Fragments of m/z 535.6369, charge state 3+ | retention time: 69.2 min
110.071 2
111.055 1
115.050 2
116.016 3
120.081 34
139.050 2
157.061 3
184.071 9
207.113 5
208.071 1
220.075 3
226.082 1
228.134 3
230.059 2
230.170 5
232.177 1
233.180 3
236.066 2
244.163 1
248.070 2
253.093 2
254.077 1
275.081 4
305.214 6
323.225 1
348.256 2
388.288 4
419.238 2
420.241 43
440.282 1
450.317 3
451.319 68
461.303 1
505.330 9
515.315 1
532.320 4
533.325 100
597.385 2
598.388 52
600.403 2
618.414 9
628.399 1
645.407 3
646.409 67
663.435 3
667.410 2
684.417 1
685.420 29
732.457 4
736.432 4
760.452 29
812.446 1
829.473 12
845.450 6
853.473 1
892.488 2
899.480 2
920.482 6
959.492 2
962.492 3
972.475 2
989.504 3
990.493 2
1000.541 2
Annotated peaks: 451.319: y1, 598.388: y2, 685.420: y3, 845.450: y4, 959.492: y5, 420.241: b1, 533.325: b2, 646.409: b3, 760.452: b4, 920.482: b5, 667.410: y3-H2O, 515.315: b2-H2O, 628.399: b3-H2O, 989.504: b6-H2O, 990.493: b6-NH3, 505.330: a2, 618.414: a3, 732.457: a4, 892.488: a5, 220.075: int C[Carbamidomethyl]S-CO, 228.134: int LN, 230.059: int C[Carbamidomethyl]S-H2O, 248.070: int C[Carbamidomethyl]S, 275.081: int NC[Carbamidomethyl], 120.081: imm F, 305.214: whole tag
First choice: [TMTpro]-DLLNC[Carbamidomethyl]SFK[TMTpro]
P(correct): 99%
Modified residues: a TMTpro tag on the N-terminus, carbamidomethylation on C5 and a TMTpro tag on K8
Chemical formula: C59[13C]14H119N13[15N]4O20S
Bond coverage: 7 of 7
Precursor neutral mass: 1603.889 Da
Stretches of unproven order: none

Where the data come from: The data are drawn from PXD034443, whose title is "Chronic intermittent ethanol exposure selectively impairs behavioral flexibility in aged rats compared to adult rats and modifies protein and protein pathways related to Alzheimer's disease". Source organism: Rattus norvegicus. Experimental condition: material: hippocampus; time: aged (70 weeks old at start); tmt mix: ethanol gavage and water gavage rats; fraction: 11. Enzyme: trypsin. Instrument: Q Exactive HF.